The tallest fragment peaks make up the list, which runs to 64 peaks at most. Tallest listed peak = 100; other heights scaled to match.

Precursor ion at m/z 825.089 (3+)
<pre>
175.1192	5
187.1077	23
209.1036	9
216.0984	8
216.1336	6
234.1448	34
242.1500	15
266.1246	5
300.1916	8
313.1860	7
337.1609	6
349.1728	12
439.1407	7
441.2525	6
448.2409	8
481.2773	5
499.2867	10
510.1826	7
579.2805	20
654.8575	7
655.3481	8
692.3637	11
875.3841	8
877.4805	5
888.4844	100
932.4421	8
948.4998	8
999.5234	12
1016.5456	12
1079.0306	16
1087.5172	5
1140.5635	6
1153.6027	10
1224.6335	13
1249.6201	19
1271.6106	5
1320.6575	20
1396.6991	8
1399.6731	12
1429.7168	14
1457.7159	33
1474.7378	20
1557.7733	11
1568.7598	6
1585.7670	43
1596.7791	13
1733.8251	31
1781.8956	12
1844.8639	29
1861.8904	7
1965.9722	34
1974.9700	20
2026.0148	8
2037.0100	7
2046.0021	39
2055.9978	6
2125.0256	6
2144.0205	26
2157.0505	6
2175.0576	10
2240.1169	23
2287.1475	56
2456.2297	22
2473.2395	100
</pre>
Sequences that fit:
* SVLQALQHAEGDAHQPVIMVDSK [99%]
Modified residues: none; Calculated mass: 2472.2431 Da; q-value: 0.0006; Protein match: Asparagine--tRNA ligase, cytoplasmic (NEMVEDRAFT_v1g184858, A7S2H8); Protein positions: 45-67; Species: Nematostella vectensis; Measured neutral mass: 2472.245 Da
Peak identities: [(234.1448, "y2"), (349.1728, "y3"), (448.2409, "y4"), (579.2805, "y5"), (692.3637, "y6"), (888.4844, "y8"), (1016.5456, "y9"), (1153.6027, "y10"), (1224.6335, "y11"), (1396.6991, "y13"), (1596.7791, "y15"), (1733.8251, "y16"), (1861.8904, "y17"), (1974.9700, "y18"), (2046.0021, "y19"), (2287.1475, "y21"), (187.1077, "b2"), (300.1916, "b3"), (499.2867, "b5"), (877.4805, "b8"), (1249.6201, "b12"), (1320.6575, "b13"), (1457.7159, "b14"), (1585.7670, "b15"), (1781.8956, "b17"), (2026.0148, "b19"), (2240.1169, "b21"), (216.1336, "y2-H2O"), (999.5234, "y9-NH3"), (1844.8639, "y17-NH3"), (2157.0505, "y20-NH3"), (1079.0306, "y20-NH3^2+"), (481.2773, "b5-H2O"), (1568.7598, "b15-NH3"), (1429.7168, "a14"), (1557.7733, "a15"), (2473.2395, "precursor"), (209.1036, "int HA"), (242.1500, "int LQ"), (266.1246, "int QH"), (313.1860, "int LQA"), (337.1609, "int QHA"), (441.2525, "int PVIM"), (655.3481, "int PVIMVD")]

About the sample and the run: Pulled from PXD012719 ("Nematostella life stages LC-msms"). Organism: Nematostella vectensis. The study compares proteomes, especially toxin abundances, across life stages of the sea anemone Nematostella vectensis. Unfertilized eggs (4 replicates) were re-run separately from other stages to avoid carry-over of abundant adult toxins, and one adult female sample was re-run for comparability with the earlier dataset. Digestion protease: trypsin. The instrument in this experiment was Q Exactive. The peak lists were processed by MaxQuant, which moves fragments of known charge to their 1+ m/z.